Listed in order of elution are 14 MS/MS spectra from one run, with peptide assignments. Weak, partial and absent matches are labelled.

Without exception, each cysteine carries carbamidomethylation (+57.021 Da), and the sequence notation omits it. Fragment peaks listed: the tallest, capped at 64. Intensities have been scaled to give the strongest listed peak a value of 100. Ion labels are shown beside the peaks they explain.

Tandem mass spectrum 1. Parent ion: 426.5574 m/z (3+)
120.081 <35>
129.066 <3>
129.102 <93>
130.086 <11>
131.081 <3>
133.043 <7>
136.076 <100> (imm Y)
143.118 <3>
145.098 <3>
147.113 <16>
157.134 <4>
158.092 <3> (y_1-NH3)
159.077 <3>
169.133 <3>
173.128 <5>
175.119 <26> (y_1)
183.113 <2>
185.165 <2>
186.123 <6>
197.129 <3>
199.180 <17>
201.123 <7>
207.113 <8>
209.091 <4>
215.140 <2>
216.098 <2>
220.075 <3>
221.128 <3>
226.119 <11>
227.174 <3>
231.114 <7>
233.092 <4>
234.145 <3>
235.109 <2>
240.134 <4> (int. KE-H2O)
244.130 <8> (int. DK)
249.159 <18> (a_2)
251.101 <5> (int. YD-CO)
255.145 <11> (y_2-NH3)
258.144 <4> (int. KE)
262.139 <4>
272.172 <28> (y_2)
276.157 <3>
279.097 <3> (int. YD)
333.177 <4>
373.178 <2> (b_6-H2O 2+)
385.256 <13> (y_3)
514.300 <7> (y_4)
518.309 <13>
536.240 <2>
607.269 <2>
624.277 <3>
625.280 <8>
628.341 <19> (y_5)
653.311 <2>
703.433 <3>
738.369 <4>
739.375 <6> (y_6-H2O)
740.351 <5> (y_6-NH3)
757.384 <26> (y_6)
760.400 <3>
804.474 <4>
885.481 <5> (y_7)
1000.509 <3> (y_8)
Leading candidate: LYDKENELPR with an M+1 precursor
Chance of being right: 0.99
Elemental formula: C56H89N15O19
Monoisotopic mass: 1275.6459 Da
Measured neutral mass: 1276.650 Da (M+1 peak)

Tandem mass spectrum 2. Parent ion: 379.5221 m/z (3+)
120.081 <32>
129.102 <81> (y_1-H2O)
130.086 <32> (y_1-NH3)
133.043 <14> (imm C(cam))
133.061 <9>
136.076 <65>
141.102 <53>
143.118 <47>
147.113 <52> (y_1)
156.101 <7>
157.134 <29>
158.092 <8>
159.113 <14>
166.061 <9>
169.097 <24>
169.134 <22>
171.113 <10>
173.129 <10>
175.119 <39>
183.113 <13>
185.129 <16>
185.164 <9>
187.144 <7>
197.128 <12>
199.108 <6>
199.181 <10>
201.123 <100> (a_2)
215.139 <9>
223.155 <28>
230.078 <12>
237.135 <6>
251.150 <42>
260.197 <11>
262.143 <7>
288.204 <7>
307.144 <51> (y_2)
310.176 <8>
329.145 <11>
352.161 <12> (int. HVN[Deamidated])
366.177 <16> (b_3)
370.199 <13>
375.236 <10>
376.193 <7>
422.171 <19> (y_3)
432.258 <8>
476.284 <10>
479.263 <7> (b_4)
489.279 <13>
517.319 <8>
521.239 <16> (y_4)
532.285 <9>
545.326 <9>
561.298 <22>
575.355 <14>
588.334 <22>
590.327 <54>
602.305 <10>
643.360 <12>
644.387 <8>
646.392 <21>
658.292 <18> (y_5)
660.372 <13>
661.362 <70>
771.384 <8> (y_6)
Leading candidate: DLHLHVN[Deamidated]CK
Chance of being right: 0.99
Elemental formula: C48H77N15O15S
Monoisotopic mass: 1135.5444 Da
Measured neutral mass: 1135.544 Da

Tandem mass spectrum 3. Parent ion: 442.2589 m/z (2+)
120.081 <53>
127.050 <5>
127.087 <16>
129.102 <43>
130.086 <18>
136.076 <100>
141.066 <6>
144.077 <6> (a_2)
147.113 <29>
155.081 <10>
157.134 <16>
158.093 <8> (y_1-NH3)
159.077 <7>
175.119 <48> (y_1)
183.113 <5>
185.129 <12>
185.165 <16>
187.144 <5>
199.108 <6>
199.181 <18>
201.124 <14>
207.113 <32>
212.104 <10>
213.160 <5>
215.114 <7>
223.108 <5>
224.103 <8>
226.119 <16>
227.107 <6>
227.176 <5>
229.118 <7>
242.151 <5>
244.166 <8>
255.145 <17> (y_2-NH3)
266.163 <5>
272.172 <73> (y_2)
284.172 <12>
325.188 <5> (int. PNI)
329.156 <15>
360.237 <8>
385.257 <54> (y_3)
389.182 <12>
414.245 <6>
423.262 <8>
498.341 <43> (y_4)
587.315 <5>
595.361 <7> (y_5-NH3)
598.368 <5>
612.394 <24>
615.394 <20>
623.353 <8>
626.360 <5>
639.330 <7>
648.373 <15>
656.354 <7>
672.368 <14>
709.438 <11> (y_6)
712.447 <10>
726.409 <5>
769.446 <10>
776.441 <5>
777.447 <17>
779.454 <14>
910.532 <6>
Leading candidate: NGPNIIPR with an M+3 precursor
Chance of being right: 0.98
Elemental formula: C38H65N13O11
Monoisotopic mass: 879.4926 Da
Measured neutral mass: 882.503 Da (M+3 peak)

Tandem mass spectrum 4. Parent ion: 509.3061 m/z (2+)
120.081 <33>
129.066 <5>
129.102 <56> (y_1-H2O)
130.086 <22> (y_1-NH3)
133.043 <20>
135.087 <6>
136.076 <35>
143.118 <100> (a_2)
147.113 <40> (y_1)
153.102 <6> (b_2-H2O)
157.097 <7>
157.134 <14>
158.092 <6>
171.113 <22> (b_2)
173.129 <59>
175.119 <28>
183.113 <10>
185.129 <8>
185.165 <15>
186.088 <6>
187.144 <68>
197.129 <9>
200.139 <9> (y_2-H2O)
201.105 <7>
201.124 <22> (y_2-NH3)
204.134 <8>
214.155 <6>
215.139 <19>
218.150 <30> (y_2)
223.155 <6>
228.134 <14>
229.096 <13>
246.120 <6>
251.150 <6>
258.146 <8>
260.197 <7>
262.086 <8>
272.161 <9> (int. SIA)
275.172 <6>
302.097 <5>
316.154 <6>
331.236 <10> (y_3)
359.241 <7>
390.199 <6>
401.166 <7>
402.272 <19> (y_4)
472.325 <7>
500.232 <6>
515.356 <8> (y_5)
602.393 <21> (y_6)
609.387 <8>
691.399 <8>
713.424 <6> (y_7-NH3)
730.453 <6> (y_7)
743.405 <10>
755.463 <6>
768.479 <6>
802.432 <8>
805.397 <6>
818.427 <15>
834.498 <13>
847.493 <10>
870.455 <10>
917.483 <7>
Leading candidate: GLNQSIAIAK with an M+3 precursor
Chance of being right: 0.99
Elemental formula: C44H79N13O14
Monoisotopic mass: 1013.5869 Da
Measured neutral mass: 1016.598 Da (M+3 peak)

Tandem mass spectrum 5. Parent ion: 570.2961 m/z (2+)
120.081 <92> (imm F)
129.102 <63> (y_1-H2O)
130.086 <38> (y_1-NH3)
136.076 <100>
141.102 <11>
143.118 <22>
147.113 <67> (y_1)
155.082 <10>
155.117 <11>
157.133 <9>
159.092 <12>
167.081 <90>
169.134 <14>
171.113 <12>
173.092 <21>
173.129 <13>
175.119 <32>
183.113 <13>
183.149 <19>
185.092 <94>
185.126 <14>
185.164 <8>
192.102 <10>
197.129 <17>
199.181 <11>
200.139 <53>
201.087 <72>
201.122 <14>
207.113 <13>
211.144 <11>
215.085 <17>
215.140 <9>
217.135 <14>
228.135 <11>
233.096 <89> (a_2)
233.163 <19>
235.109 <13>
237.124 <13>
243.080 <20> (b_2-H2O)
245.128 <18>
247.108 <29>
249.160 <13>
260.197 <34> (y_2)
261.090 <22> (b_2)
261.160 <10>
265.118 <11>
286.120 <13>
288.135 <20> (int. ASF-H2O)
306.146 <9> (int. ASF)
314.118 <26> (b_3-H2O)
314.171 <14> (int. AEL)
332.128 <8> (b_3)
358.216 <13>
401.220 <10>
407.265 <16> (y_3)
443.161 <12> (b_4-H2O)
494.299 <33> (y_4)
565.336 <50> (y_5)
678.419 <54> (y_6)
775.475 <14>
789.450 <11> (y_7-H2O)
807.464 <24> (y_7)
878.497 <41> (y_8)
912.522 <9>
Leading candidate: EMAELASFIK with an M+1 precursor
Chance of being right: 0.99
Elemental formula: C51H83N11O16S
Monoisotopic mass: 1137.5740 Da
Measured neutral mass: 1138.578 Da (M+1 peak)

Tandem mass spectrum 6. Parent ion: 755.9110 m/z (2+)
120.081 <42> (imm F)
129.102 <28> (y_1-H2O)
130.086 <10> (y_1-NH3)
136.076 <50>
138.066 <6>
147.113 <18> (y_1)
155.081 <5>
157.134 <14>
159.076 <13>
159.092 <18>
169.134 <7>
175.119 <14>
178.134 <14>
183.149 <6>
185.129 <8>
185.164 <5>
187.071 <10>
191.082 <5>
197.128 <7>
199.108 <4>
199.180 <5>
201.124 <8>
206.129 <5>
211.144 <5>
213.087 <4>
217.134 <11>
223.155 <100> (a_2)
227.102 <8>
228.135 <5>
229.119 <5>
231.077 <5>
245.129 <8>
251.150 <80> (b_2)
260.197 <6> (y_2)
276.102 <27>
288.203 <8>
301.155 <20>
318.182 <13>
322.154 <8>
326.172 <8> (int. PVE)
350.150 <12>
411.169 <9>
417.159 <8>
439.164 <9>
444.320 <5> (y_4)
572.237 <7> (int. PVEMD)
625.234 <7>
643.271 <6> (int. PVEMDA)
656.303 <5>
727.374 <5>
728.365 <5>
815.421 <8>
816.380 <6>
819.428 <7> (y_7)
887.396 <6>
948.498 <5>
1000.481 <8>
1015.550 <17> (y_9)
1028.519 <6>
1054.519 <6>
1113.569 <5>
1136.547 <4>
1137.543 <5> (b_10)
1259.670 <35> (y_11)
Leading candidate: HLPFPVEMDALLK with an M+1 precursor
Chance of being right: 0.99
Elemental formula: C71H112N16O18S
Monoisotopic mass: 1508.8061 Da
Measured neutral mass: 1509.807 Da (M+1 peak)

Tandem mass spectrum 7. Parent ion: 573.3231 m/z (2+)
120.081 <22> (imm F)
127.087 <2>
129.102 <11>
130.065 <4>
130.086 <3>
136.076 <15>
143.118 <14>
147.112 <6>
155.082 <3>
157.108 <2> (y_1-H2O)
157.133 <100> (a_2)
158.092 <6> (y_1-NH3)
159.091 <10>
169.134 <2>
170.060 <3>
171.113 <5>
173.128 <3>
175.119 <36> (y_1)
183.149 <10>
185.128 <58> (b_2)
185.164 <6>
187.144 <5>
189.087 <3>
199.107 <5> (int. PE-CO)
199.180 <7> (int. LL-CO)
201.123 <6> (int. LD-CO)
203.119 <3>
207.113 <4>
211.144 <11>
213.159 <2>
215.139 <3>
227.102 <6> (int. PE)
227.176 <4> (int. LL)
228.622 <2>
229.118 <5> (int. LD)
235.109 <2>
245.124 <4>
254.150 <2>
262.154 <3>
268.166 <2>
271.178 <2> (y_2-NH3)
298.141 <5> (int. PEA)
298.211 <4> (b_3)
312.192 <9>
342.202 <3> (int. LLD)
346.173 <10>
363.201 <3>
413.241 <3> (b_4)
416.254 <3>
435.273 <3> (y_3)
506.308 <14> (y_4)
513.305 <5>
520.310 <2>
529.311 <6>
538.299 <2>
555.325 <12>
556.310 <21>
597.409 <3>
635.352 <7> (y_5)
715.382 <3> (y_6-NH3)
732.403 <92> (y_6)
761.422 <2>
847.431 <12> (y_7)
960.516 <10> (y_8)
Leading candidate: ALLDPEAFLR with an M+1 precursor
Chance of being right: 0.99
Elemental formula: C53H85N13O15
Monoisotopic mass: 1143.6288 Da
Measured neutral mass: 1144.632 Da (M+1 peak)

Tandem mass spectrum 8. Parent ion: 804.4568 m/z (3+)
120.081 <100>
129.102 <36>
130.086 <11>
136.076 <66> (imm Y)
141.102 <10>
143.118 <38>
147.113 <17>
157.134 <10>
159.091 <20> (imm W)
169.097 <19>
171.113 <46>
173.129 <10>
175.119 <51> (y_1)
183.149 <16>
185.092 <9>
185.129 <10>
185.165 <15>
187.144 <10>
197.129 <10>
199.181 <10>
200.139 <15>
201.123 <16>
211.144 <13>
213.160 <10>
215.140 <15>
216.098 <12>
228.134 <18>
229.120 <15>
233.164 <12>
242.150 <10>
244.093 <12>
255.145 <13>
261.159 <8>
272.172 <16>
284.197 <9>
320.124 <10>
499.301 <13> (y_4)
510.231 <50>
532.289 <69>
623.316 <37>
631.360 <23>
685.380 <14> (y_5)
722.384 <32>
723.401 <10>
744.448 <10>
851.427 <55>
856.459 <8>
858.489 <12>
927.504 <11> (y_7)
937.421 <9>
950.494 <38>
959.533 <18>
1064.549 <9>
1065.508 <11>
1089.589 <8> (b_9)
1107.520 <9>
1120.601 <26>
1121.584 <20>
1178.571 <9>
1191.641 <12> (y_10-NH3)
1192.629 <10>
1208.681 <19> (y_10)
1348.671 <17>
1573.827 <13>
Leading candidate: KDLIYLQTNIPAIEIWPNIR with an M+1 precursor
Chance of being right: 0.80
Measured neutral mass: 2410.349 Da (M+1 peak)

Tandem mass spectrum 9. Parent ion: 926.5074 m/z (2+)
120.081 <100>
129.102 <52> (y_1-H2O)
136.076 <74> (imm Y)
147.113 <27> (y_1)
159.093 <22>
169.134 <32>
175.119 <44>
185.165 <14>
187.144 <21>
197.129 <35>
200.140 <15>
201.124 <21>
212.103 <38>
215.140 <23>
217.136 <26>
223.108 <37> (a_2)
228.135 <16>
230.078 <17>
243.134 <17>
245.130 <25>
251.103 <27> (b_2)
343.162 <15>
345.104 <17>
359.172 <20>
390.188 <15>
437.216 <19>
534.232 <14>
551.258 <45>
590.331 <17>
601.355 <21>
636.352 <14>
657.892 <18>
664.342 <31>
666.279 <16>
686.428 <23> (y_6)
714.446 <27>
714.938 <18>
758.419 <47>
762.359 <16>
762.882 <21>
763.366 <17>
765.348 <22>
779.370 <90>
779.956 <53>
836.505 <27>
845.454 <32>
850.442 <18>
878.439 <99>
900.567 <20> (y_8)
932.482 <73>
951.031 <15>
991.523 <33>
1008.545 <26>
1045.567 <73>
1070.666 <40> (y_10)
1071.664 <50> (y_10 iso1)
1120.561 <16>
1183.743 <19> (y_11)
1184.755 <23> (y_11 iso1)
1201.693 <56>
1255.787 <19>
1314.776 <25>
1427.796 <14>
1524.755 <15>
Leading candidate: SYASGMAIGLTIGQQLLK with an M+1 precursor
Chance of being right: 0.80
Measured neutral mass: 1851.000 Da (M+1 peak)

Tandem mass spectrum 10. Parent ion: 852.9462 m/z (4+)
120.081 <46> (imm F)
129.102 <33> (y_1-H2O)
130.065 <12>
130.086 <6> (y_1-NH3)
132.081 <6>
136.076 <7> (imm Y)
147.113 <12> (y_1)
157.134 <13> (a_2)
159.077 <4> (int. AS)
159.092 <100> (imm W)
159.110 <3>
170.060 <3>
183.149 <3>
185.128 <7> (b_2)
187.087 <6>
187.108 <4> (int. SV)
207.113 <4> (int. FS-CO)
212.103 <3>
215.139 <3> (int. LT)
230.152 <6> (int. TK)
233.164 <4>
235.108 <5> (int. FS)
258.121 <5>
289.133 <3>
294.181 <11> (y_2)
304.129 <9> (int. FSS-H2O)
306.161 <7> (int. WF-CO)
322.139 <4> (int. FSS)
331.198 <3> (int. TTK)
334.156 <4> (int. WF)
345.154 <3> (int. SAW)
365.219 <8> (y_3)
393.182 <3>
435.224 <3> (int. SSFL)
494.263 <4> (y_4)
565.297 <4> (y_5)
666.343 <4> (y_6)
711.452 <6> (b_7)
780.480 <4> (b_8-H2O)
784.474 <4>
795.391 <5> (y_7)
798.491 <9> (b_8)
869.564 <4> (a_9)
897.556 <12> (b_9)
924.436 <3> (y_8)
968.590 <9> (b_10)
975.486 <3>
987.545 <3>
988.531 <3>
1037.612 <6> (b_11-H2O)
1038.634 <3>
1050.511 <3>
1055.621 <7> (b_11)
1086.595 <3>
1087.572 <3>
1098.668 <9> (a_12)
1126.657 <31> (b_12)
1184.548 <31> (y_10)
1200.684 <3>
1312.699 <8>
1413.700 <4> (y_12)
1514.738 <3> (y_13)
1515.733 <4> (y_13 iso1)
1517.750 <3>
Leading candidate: ALSLRGLSVASAWFSSFLTTKPYEETAEAFK with an M+1 precursor
Chance of being right: 0.99
Elemental formula: C158H239N37O47
Monoisotopic mass: 3406.7449 Da
Measured neutral mass: 3407.756 Da (M+1 peak)

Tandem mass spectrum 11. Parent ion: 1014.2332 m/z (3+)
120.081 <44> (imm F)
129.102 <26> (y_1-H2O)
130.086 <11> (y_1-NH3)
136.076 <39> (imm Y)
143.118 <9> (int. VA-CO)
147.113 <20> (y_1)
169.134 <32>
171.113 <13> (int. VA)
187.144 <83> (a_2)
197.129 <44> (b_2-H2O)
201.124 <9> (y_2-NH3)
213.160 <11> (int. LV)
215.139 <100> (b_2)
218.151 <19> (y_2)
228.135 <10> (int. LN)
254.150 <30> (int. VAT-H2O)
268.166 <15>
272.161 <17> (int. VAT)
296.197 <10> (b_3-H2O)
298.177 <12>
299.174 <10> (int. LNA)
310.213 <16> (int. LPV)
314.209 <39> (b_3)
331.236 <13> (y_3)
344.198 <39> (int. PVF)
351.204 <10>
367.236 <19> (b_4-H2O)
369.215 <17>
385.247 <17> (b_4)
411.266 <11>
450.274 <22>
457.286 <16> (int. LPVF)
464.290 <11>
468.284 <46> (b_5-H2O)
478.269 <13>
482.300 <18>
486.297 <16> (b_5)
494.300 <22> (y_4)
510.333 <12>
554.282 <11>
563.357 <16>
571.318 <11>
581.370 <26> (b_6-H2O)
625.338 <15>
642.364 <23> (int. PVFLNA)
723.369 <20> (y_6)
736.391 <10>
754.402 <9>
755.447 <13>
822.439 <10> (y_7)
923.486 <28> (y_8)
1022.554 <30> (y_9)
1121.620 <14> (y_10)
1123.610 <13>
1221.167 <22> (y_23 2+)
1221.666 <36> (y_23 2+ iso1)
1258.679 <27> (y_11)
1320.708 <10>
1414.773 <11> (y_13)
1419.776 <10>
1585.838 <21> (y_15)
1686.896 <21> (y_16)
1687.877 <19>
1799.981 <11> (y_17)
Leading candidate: TLVATLPVFLNALTGNGVHVVTVNDYLAK with an M+1 precursor
Chance of being right: 0.75
Lower-ranked matches: TLVATLPVFLN[Deamidated]ALTGNGVHVVTVNDYLAK (prob. 0.20)
Measured neutral mass: 3039.678 Da (M+1 peak)

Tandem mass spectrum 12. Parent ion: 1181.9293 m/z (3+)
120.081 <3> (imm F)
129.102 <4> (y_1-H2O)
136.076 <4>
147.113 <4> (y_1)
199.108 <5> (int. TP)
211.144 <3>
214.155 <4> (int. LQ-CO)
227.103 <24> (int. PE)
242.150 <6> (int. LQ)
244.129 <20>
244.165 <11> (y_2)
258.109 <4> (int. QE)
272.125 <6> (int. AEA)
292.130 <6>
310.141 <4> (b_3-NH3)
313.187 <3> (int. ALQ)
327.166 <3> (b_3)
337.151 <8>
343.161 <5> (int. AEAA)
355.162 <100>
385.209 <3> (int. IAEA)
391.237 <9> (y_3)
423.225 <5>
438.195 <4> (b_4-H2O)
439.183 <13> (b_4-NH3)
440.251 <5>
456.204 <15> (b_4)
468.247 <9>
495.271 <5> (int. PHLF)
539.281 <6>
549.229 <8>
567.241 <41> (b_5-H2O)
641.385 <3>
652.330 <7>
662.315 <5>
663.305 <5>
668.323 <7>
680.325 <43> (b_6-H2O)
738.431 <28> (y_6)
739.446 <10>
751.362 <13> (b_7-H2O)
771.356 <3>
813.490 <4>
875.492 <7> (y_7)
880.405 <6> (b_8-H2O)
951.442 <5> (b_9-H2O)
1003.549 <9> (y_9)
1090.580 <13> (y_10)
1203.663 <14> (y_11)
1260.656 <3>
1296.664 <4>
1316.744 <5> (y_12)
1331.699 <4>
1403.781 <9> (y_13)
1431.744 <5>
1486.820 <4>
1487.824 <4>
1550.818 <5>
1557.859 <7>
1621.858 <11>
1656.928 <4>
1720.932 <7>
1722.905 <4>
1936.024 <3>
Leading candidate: QTPEQ[Deamidated]IAEAALQEDVDVVAMSILSGAHPHLFPK with an M+1 precursor
Chance of being right: 0.30
Lower-ranked matches: Q[Deamidated]TPEQIAEAALQEDVDVVAMSILSGAHPHLFPK with an M+1 precursor (prob. 0.25); QTPEQIAEAALQ[Deamidated]EDVDVVAMSILSGAHPHLFPK with an M+1 precursor (prob. 0.25); QTPEQIAEAALQEDVDVVAMSILSGAHPHLFPK with an M+2 precursor (prob. 0.10)
Measured neutral mass: 3542.766 Da (M+1 peak)

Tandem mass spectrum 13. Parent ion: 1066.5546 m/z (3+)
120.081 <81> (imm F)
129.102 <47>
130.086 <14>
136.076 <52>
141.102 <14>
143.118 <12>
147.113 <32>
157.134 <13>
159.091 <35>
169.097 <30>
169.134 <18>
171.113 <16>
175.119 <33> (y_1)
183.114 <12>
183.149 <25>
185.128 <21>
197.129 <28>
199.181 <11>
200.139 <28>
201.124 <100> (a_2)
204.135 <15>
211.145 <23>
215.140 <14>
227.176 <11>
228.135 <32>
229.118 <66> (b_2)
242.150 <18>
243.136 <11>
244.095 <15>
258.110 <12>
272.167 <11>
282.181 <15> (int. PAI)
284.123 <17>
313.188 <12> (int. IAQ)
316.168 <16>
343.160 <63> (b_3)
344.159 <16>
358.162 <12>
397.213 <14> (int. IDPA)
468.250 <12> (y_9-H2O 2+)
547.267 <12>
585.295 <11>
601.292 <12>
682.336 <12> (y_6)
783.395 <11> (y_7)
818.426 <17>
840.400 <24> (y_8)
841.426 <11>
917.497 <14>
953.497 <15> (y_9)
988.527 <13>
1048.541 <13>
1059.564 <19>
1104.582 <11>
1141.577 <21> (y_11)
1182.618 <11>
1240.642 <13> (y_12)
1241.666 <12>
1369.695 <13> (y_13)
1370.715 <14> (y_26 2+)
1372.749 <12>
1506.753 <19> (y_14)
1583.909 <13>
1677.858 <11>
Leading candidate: DLNIDPAIAQLVQQGLHEVSTIGTAASMFR with an M+2 precursor
Chance of being right: 0.90
Elemental formula: C139H227N39O45S
Monoisotopic mass: 3194.6394 Da
Measured neutral mass: 3196.642 Da (M+2 peak)

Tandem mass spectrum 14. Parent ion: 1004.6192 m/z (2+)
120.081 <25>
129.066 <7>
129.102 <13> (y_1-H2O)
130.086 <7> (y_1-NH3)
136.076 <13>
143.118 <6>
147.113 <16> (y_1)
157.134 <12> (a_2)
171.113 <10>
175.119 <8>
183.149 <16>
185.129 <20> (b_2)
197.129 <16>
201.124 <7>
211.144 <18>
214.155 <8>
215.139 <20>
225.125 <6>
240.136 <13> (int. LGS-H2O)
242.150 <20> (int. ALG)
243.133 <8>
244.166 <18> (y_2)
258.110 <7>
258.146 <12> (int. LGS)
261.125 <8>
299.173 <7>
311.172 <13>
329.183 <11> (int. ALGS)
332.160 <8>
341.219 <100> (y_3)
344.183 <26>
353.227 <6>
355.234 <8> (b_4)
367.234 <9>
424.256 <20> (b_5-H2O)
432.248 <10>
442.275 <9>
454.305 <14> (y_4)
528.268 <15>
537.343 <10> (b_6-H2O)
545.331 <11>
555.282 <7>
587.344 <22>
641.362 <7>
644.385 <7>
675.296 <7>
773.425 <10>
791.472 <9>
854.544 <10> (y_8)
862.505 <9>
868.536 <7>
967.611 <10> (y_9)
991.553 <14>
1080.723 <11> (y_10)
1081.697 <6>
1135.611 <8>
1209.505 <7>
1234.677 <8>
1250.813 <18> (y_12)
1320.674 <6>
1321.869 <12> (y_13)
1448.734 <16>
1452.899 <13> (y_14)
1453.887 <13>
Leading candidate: LALGSIMAGLLISSLILPPK with an M+1 precursor
Chance of being right: 0.99
Elemental formula: C94H167N21O24S
Monoisotopic mass: 2006.2214 Da
Measured neutral mass: 2007.224 Da (M+1 peak)

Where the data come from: Enzyme: trypsin. Spectra from Q Exactive HF, fragmentation method HCD.